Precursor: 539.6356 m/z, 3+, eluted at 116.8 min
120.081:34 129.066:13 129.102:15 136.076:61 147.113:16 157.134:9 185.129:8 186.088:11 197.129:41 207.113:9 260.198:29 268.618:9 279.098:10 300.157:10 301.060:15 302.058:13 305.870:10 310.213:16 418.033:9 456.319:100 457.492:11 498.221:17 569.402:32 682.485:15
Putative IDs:
* ESALDYAGQLLPVLK: 90%
Explained intensity: 79%
Bond coverage: 5 of 14
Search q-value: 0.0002
Source protein: Saccharopine dehydrogenase [NAD(+), L-lysine-forming] (Pden_2709, A1B5J9)
Position in protein: 313-327
Protein's organism: Paracoccus denitrificans
Order not shown by the fragments: E1-Q9, P12-V13
Peaks accounted for:
y(1)	147.113
y(2)	260.198
y(4)	456.319
y(5)	569.402
y(6)	682.485
y(1)-H2O	129.102
b(5)-H2O	498.221
int. AG	129.066
int. AL-CO	157.134
int. AL	185.129
int. GQ	186.088
int. PV	197.129
int. DY	279.098
int. ALD	300.157
int. LPV	310.213
imm(Y)	136.076

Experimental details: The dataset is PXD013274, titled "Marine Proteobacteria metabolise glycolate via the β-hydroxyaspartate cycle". The sample material stems from Paracoccus denitrificans PD1222. Sample details: strain: PD1222; material: cells; time: mid-exponential phase; extract: SDS lysate, tryptic peptides (SP3). The protease used was trypsin. Instrument = Q Exactive.